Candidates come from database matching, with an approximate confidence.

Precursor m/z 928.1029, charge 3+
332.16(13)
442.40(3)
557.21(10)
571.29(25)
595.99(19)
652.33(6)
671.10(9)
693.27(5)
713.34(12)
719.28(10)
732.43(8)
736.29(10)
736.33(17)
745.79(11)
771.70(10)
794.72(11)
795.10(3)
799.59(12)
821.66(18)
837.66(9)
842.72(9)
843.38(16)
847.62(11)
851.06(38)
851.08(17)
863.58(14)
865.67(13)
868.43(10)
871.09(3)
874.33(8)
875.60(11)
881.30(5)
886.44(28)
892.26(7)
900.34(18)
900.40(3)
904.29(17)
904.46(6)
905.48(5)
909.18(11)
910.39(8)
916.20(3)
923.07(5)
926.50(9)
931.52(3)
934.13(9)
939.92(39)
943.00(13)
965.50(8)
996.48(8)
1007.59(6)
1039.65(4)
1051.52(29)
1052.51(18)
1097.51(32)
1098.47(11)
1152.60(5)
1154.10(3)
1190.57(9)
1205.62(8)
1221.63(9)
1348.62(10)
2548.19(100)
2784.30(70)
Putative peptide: AYPASVDSIPTSANQEDHVSMAAHGAR
Reliability: fairly confident
Elemental formula: C116H180N36O42S; Precursor error: +3.3 ppm; Explained intensity: 30%; Cleavages seen: 7 of 26; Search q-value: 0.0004; Protein: Histidine ammonia-lyase (hutH, B8H2S1); Protein's organism: Caulobacter vibrioides; Order taken from the database: A1-Y2, S5-V6, D7-S8, P10-S20, M21-R27
Marked peaks: b3 at 332.16, b6-H2O at 571.29, y7 at 713.34, b9-H2O at 886.44, y18(2+) at 939.92, y19(2+) at 996.48, y21(2+) at 1097.51, y23(2+) at 1190.57, y25 at 2548.19

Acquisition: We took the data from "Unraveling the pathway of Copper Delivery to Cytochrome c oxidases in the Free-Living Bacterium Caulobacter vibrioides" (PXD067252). Sample species: Caulobacter vibrioides NA1000. Sample details: strain: NA1000; material: whole cells. Proteolysis: trypsin. Spectrometer: timsTOF Pro.